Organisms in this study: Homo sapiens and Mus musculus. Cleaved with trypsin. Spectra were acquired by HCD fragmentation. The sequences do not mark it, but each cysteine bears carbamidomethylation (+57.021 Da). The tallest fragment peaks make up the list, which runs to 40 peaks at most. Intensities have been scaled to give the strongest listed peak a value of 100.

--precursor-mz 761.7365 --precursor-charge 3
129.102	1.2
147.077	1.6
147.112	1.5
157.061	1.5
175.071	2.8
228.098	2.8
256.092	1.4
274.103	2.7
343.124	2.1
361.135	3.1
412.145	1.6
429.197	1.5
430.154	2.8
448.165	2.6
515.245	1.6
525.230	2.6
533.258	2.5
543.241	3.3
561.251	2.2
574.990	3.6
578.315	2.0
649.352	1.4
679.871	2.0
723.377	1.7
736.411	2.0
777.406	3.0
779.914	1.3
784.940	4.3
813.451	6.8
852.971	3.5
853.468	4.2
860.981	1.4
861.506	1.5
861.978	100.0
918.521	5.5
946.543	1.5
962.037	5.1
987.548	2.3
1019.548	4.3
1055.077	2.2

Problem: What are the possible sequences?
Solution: SSADSLPGPISRQPLGAASGSSLK (near certain, 99%)

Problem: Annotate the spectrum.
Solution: 147.11: y1 | 578.32: y6 | 649.35: y7 | 777.41: y9 | 987.55: y11 | 679.87: y14++ | 736.41: y15++ | 784.94: y16++ | 813.45: y17++ | 861.98: y18++ | 918.52: y19++ | 962.04: y20++ | 1019.55: y21++ | 1055.08: y22++ | 175.07: b2 | 361.14: b4 | 448.17: b5 | 561.25: b6 | 129.10: y1-H2O | 852.97: y18-H2O++ | 853.47: y18-NH3++ | 157.06: b2-H2O | 228.10: b3-H2O | 343.12: b4-H2O | 430.15: b5-H2O | 543.24: b6-H2O | 147.08: a2 | 533.26: a6 | 256.09: internal SAD-H2O | 274.10: internal SAD

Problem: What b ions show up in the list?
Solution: b2, b4, b5 and b6.

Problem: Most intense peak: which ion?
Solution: The peak at m/z 861.978 is y18++: the last 18 residues (PGPISRQPLGAASGSSLK), charge 2+.

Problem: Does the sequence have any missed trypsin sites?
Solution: Missed after R12; count 1.

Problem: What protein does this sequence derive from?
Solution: Nuclear receptor coactivator 5 (Ncoa5, Q91W39, Mus musculus), residues 377 to 400.